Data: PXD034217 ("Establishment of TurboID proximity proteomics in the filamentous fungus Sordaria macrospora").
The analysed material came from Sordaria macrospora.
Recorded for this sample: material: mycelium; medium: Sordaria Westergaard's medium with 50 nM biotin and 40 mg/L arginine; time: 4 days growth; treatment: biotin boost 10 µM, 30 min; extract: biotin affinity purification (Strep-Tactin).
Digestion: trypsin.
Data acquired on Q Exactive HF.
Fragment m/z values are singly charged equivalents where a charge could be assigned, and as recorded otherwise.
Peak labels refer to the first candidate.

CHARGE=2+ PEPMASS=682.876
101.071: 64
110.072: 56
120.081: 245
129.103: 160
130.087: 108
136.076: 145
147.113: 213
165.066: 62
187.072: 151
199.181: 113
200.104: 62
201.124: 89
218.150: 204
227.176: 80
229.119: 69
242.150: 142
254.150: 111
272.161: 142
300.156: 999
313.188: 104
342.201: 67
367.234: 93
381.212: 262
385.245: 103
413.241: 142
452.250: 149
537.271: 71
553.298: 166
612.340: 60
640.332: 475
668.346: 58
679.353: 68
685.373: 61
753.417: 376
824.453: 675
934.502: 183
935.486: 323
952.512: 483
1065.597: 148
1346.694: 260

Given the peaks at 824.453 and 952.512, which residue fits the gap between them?
They sit 128.059 apart, and that matches glutamine (Q) (residue mass 128.059).

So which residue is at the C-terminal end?
K (lysine).

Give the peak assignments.
147.113,y1 +K
218.150,y2 +A
381.212,y3 +Y
452.250,y4 +A
553.298,y5 +T
640.332,y6 +S
753.417,y7 +I
824.453,y8 +A
952.512,y9 +Q
1065.597,y10 +L
187.072,b2 +AD
300.156,b3 +L
413.241,b4 +L
612.340,b6 +QA
129.103,y1-H2O
130.087,y1-NH3
201.124,y2-NH3
934.502,y9-H2O
935.486,y9-NH3
272.161,a3
385.245,a4
199.181,internal LL-CO
200.104,internal QA
227.176,internal LL
229.119,internal DL
242.150,internal LQ
313.188,internal LQA
342.201,internal DLL
101.071,Q immonium
136.076,Y immonium

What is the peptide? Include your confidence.
ADLLQAISTAYAK (prob. 99%)

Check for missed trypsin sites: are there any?
No, none.

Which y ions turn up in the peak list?
y1, y2, y3, y4, y5, y6, y7, y8, y9 and y10.

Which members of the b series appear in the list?
b2, b3, b4 and b6.